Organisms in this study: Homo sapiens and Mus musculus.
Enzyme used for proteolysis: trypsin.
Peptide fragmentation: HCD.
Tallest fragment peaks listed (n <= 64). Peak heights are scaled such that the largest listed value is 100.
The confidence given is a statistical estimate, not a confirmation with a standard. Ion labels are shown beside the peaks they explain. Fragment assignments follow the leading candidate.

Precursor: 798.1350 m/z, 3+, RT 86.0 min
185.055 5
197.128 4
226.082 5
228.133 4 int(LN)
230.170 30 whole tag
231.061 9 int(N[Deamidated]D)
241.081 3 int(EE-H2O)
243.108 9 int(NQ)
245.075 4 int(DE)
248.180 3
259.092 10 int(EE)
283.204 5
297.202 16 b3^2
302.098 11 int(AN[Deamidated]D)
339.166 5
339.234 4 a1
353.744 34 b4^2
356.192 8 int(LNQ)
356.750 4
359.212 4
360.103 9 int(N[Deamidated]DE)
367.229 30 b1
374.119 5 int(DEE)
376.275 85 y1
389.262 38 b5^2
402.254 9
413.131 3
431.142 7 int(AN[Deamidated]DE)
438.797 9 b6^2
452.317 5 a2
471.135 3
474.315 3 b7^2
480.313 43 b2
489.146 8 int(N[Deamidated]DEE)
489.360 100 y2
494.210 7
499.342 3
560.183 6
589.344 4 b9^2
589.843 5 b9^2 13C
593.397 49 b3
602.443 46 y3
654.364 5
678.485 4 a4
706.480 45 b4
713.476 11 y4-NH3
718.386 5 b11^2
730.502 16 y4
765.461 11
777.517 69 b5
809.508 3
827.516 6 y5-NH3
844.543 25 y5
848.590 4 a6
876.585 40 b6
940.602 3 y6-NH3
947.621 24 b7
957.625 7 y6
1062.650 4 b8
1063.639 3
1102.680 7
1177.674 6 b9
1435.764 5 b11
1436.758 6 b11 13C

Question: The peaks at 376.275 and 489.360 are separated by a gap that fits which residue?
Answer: The interval measures 113.085 and matches leucine or isoleucine (L/I), residue mass 113.084.

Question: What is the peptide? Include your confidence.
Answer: [TMT6plex]-HILLAVAN[Deamidated]DEELNQLLK[TMT6plex]
Certainty: 99%